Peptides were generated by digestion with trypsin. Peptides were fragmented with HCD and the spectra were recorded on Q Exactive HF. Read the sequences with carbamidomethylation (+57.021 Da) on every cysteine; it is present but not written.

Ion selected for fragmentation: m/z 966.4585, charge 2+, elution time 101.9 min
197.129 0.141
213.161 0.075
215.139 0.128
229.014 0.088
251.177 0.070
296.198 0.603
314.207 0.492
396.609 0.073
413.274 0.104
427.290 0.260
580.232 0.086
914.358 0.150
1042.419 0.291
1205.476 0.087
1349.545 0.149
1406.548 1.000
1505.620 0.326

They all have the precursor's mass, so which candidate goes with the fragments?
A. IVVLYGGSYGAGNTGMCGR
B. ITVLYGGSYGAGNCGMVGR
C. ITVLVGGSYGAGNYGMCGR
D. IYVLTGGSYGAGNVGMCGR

(C)
The b and y ion matches total 2 for A, 4 for B, 10 for C and 1 for D.

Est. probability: 99%
Peak identities: 580.232 = y5 | 914.358 = y8 | 1042.419 = y10 | 1205.476 = y11 | 1349.545 = y13 | 1406.548 = y14 | 1505.620 = y15 | 215.139 = b2 | 314.207 = b3 | 427.290 = b4 | 197.129 = b2-H2O | 296.198 = b3-H2O | 213.161 = int(VL) | 413.274 = int(TVLV)